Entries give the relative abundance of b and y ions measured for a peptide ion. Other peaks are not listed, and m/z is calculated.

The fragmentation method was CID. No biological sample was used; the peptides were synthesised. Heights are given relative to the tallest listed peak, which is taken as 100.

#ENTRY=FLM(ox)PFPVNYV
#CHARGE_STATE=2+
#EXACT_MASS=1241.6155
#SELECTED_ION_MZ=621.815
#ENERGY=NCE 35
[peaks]
- {"mz": 261.160, "int": 6} (b2)
- {"mz": 281.150, "int": 15} (y2)
- {"mz": 395.193, "int": 19} (y3)
- {"mz": 408.195, "int": 27} (b3)
- {"mz": 494.261, "int": 2} (y4)
- {"mz": 505.248, "int": 21} (b4)
- {"mz": 591.314, "int": 100} (y5)
- {"mz": 652.316, "int": 91} (b5)
- {"mz": 738.382, "int": 2} (y6)
- {"mz": 749.369, "int": 4} (b6)
- {"mz": 835.435, "int": 30} (y7)
- {"mz": 848.438, "int": 26} (b7)
- {"mz": 962.480, "int": 29} (b8)
- {"mz": 982.470, "int": 3} (y8)
- {"mz": 1095.554, "int": 1} (y9)
- {"mz": 1125.544, "int": 11} (b9)

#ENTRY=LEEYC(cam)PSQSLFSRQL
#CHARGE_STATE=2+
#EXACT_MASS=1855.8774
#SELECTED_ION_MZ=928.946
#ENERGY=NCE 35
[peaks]
- {"mz": 372.177, "int": 5} (b3)
- {"mz": 416.262, "int": 3} (y3)
- {"mz": 503.294, "int": 13} (y4)
- {"mz": 533.288, "int": 1} (y9^2+)
- {"mz": 535.240, "int": 5} (b4)
- {"mz": 581.814, "int": 8} (y10^2+)
- {"mz": 650.362, "int": 23} (y5)
- {"mz": 661.830, "int": 13} (y11^2+)
- {"mz": 695.271, "int": 15} (b5)
- {"mz": 743.361, "int": 10} (y12^2+)
- {"mz": 763.446, "int": 10} (y6)
- {"mz": 792.323, "int": 2} (b6)
- {"mz": 799.369, "int": 4} (b13^2+)
- {"mz": 807.883, "int": 17} (y13^2+)
- {"mz": 850.478, "int": 24} (y7)
- {"mz": 863.399, "int": 21} (b14^2+)
- {"mz": 872.404, "int": 4} (y14^2+)
- {"mz": 879.355, "int": 4} (b7)
- {"mz": 978.537, "int": 8} (y8)
- {"mz": 1007.414, "int": 9} (b8)
- {"mz": 1065.569, "int": 3} (y9)
- {"mz": 1094.446, "int": 4} (b9)
- {"mz": 1162.621, "int": 100} (y10)
- {"mz": 1207.530, "int": 7} (b10)
- {"mz": 1322.652, "int": 25} (y11)
- {"mz": 1354.598, "int": 6} (b11)
- {"mz": 1441.630, "int": 2} (b12)
- {"mz": 1485.715, "int": 4} (y12)
- {"mz": 1597.732, "int": 4} (b13)
- {"mz": 1614.758, "int": 2} (y13)
- {"mz": 1725.790, "int": 1} (b14)
- {"mz": 1743.801, "int": 1} (y14)

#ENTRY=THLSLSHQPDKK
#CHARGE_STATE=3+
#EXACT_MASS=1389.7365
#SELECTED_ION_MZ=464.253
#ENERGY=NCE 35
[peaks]
- {"mz": 138.108, "int": 1} (y2^2+)
- {"mz": 147.113, "int": 4} (y1)
- {"mz": 239.114, "int": 26} (b2)
- {"mz": 244.147, "int": 1} (y4^2+)
- {"mz": 275.208, "int": 29} (y2)
- {"mz": 308.177, "int": 1} (y5^2+)
- {"mz": 320.177, "int": 1} (b6^2+)
- {"mz": 352.198, "int": 11} (b3)
- {"mz": 376.706, "int": 3} (y6^2+)
- {"mz": 388.706, "int": 8} (b7^2+)
- {"mz": 390.235, "int": 1} (y3)
- {"mz": 420.222, "int": 2} (y7^2+)
- {"mz": 439.230, "int": 4} (b4)
- {"mz": 452.735, "int": 69} (b8^2+)
- {"mz": 476.764, "int": 2} (y8^2+)
- {"mz": 487.287, "int": 17} (y4)
- {"mz": 501.262, "int": 1} (b9^2+)
- {"mz": 520.280, "int": 16} (y9^2+)
- {"mz": 552.314, "int": 1} (b5)
- {"mz": 558.775, "int": 100} (b10^2+)
- {"mz": 576.822, "int": 85} (y10^2+)
- {"mz": 615.346, "int": 4} (y5)
- {"mz": 622.823, "int": 23} (b11^2+)
- {"mz": 639.346, "int": 3} (b6)
- {"mz": 645.352, "int": 1} (y11^2+)
- {"mz": 752.405, "int": 1} (y6)
- {"mz": 776.405, "int": 3} (b7)
- {"mz": 839.437, "int": 1} (y7)
- {"mz": 904.464, "int": 4} (b8)
- {"mz": 952.521, "int": 1} (y8)
- {"mz": 1116.543, "int": 1} (b10)

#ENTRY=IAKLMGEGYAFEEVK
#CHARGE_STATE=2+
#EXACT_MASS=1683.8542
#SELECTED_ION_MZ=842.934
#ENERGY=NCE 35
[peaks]
- {"mz": 246.181, "int": 4} (y2)
- {"mz": 313.223, "int": 7} (b3)
- {"mz": 372.210, "int": 1} (b7^2+)
- {"mz": 375.224, "int": 3} (y3)
- {"mz": 426.307, "int": 25} (b4)
- {"mz": 482.252, "int": 2} (b9^2+)
- {"mz": 504.266, "int": 7} (y4)
- {"mz": 536.253, "int": 1} (y9^2+)
- {"mz": 557.348, "int": 30} (b5)
- {"mz": 591.305, "int": 1} (b11^2+)
- {"mz": 614.369, "int": 8} (b6)
- {"mz": 630.284, "int": 3} (y11^2+)
- {"mz": 651.335, "int": 11} (y5)
- {"mz": 686.826, "int": 1} (y12^2+)
- {"mz": 720.347, "int": 4} (b13^2+)
- {"mz": 722.372, "int": 19} (y6)
- {"mz": 743.412, "int": 25} (b7)
- {"mz": 750.874, "int": 75} (y13^2+)
- {"mz": 769.882, "int": 3} (b14^2+)
- {"mz": 786.392, "int": 23} (y14^2+)
- {"mz": 800.433, "int": 8} (b8)
- {"mz": 885.435, "int": 12} (y7)
- {"mz": 942.457, "int": 44} (y8)
- {"mz": 963.497, "int": 10} (b9)
- {"mz": 1034.534, "int": 12} (b10)
- {"mz": 1071.499, "int": 16} (y9)
- {"mz": 1128.521, "int": 100} (y10)
- {"mz": 1181.602, "int": 9} (b11)
- {"mz": 1259.561, "int": 82} (y11)
- {"mz": 1310.645, "int": 12} (b12)
- {"mz": 1372.645, "int": 48} (y12)
- {"mz": 1439.688, "int": 18} (b13)
- {"mz": 1500.740, "int": 2} (y13)
- {"mz": 1538.756, "int": 12} (b14)

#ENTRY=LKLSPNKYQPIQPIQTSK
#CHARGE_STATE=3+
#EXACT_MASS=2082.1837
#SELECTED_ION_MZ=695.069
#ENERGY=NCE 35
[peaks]
- {"mz": 234.145, "int": 1} (y2)
- {"mz": 242.186, "int": 7} (b2)
- {"mz": 270.181, "int": 2} (b5^2+)
- {"mz": 335.193, "int": 2} (y3)
- {"mz": 337.198, "int": 3} (y6^2+)
- {"mz": 355.270, "int": 5} (b3)
- {"mz": 391.250, "int": 1} (b7^2+)
- {"mz": 401.227, "int": 1} (y7^2+)
- {"mz": 442.302, "int": 6} (b4)
- {"mz": 457.769, "int": 1} (y8^2+)
- {"mz": 463.251, "int": 2} (y4)
- {"mz": 472.782, "int": 1} (b8^2+)
- {"mz": 506.295, "int": 12} (y9^2+)
- {"mz": 536.811, "int": 18} (b9^2+)
- {"mz": 539.355, "int": 1} (b5)
- {"mz": 570.325, "int": 2} (y10^2+)
- {"mz": 576.335, "int": 3} (y5)
- {"mz": 585.338, "int": 7} (b10^2+)
- {"mz": 641.880, "int": 25} (b11^2+)
- {"mz": 651.856, "int": 2} (y11^2+)
- {"mz": 653.398, "int": 2} (b6)
- {"mz": 673.388, "int": 33} (y6)
- {"mz": 705.909, "int": 7} (b12^2+)
- {"mz": 772.925, "int": 1} (y13^2+)
- {"mz": 781.493, "int": 2} (b7)
- {"mz": 801.446, "int": 16} (y7)
- {"mz": 810.977, "int": 2} (b14^2+)
- {"mz": 821.452, "int": 29} (y14^2+)
- {"mz": 864.968, "int": 38} (y15^2+)
- {"mz": 875.007, "int": 2} (b15^2+)
- {"mz": 914.531, "int": 4} (y8)
- {"mz": 921.510, "int": 100} (y16^2+)
- {"mz": 925.530, "int": 2} (b16^2+)
- {"mz": 944.556, "int": 3} (b8)
- {"mz": 969.046, "int": 1} (b17^2+)
- {"mz": 985.557, "int": 1} (y17^2+)
- {"mz": 1011.583, "int": 25} (y9)
- {"mz": 1072.615, "int": 13} (b9)
- {"mz": 1139.642, "int": 1} (y10)
- {"mz": 1169.668, "int": 1} (b10)
- {"mz": 1282.752, "int": 1} (b11)
- {"mz": 1302.705, "int": 1} (y11)
- {"mz": 1410.810, "int": 1} (b12)
- {"mz": 1430.800, "int": 1} (y12)

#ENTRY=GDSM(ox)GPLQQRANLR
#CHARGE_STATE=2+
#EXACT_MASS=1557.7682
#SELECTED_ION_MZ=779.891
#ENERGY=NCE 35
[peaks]
- {"mz": 260.088, "int": 1} (b3)
- {"mz": 288.203, "int": 1} (y2)
- {"mz": 402.246, "int": 1} (y3)
- {"mz": 407.123, "int": 1} (b4)
- {"mz": 443.254, "int": 1} (y7^2+)
- {"mz": 464.145, "int": 1} (b5)
- {"mz": 473.283, "int": 2} (y4)
- {"mz": 548.323, "int": 2} (y9^2+)
- {"mz": 561.197, "int": 1} (b6)
- {"mz": 576.833, "int": 2} (y10^2+)
- {"mz": 579.272, "int": 1} (b11^2+)
- {"mz": 629.384, "int": 1} (y5)
- {"mz": 636.294, "int": 1} (b12^2+)
- {"mz": 650.351, "int": 1} (y11^2+)
- {"mz": 674.281, "int": 1} (b7)
- {"mz": 692.836, "int": 1} (b13^2+)
- {"mz": 693.867, "int": 100} (y12^2+)
- {"mz": 751.381, "int": 1} (y13^2+)
- {"mz": 757.443, "int": 2} (y6)
- {"mz": 802.340, "int": 1} (b8)
- {"mz": 885.501, "int": 1} (y7)
- {"mz": 930.399, "int": 1} (b9)
- {"mz": 998.585, "int": 1} (y8)
- {"mz": 1086.500, "int": 1} (b10)
- {"mz": 1095.638, "int": 1} (y9)
- {"mz": 1152.660, "int": 1} (y10)
- {"mz": 1157.537, "int": 1} (b11)
- {"mz": 1271.580, "int": 1} (b12)
- {"mz": 1299.695, "int": 1} (y11)
- {"mz": 1384.664, "int": 2} (b13)
- {"mz": 1386.727, "int": 1} (y12)

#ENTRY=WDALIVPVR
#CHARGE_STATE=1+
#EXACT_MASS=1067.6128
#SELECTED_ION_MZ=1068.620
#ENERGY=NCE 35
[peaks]
- {"mz": 302.114, "int": 1} (b2)
- {"mz": 371.240, "int": 2} (y3)
- {"mz": 373.151, "int": 2} (b3)
- {"mz": 470.309, "int": 1} (y4)
- {"mz": 486.235, "int": 1} (b4)
- {"mz": 583.393, "int": 1} (y5)
- {"mz": 599.319, "int": 1} (b5)
- {"mz": 696.477, "int": 1} (y6)
- {"mz": 698.387, "int": 1} (b6)
- {"mz": 767.514, "int": 100} (y7)
- {"mz": 795.440, "int": 1} (b7)
- {"mz": 882.541, "int": 1} (y8)
- {"mz": 894.508, "int": 1} (b8)

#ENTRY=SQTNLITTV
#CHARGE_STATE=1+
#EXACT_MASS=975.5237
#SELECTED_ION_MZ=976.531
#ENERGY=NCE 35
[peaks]
- {"mz": 317.146, "int": 2} (b3)
- {"mz": 320.182, "int": 1} (y3)
- {"mz": 431.188, "int": 3} (b4)
- {"mz": 433.266, "int": 1} (y4)
- {"mz": 544.273, "int": 40} (b5)
- {"mz": 546.350, "int": 5} (y5)
- {"mz": 657.357, "int": 100} (b6)
- {"mz": 660.393, "int": 4} (y6)
- {"mz": 758.404, "int": 48} (b7)
- {"mz": 761.440, "int": 9} (y7)
- {"mz": 859.452, "int": 94} (b8)
- {"mz": 889.499, "int": 1} (y8)

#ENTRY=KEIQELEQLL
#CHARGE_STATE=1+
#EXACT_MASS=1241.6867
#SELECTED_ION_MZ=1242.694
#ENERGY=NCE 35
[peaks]
- {"mz": 371.229, "int": 3} (b3)
- {"mz": 373.245, "int": 1} (y3)
- {"mz": 499.287, "int": 3} (b4)
- {"mz": 502.287, "int": 1} (y4)
- {"mz": 615.371, "int": 1} (y5)
- {"mz": 628.330, "int": 8} (b5)
- {"mz": 741.414, "int": 18} (b6)
- {"mz": 744.414, "int": 1} (y6)
- {"mz": 870.457, "int": 23} (b7)
- {"mz": 872.472, "int": 1} (y7)
- {"mz": 985.556, "int": 1} (y8)
- {"mz": 998.515, "int": 32} (b8)
- {"mz": 1111.599, "int": 100} (b9)
- {"mz": 1114.599, "int": 1} (y9)

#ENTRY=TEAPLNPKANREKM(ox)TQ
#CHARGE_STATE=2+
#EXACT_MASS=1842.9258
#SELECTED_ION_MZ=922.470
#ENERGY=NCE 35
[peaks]
- {"mz": 395.159, "int": 1} (y3)
- {"mz": 399.187, "int": 3} (b4)
- {"mz": 426.235, "int": 1} (b8^2+)
- {"mz": 512.271, "int": 3} (b5)
- {"mz": 523.254, "int": 5} (y4)
- {"mz": 561.290, "int": 1} (y9^2+)
- {"mz": 609.817, "int": 4} (y10^2+)
- {"mz": 626.314, "int": 10} (b6)
- {"mz": 652.297, "int": 4} (y5)
- {"mz": 661.347, "int": 2} (b12^2+)
- {"mz": 666.838, "int": 11} (y11^2+)
- {"mz": 723.367, "int": 3} (b7)
- {"mz": 723.380, "int": 3} (y12^2+)
- {"mz": 725.394, "int": 9} (b13^2+)
- {"mz": 771.906, "int": 64} (y13^2+)
- {"mz": 798.912, "int": 51} (b14^2+)
- {"mz": 807.425, "int": 100} (y14^2+)
- {"mz": 808.398, "int": 10} (y6)
- {"mz": 849.436, "int": 17} (b15^2+)
- {"mz": 851.462, "int": 3} (b8)
- {"mz": 871.946, "int": 11} (y15^2+)
- {"mz": 922.441, "int": 1} (y7)
- {"mz": 922.499, "int": 1} (b9)
- {"mz": 993.478, "int": 11} (y8)
- {"mz": 1036.542, "int": 3} (b10)
- {"mz": 1121.573, "int": 4} (y9)
- {"mz": 1192.643, "int": 5} (b11)
- {"mz": 1218.626, "int": 59} (y10)
- {"mz": 1321.686, "int": 6} (b12)
- {"mz": 1332.669, "int": 6} (y11)
- {"mz": 1445.753, "int": 2} (y12)
- {"mz": 1449.781, "int": 9} (b13)
- {"mz": 1542.806, "int": 1} (y13)
- {"mz": 1596.816, "int": 1} (b14)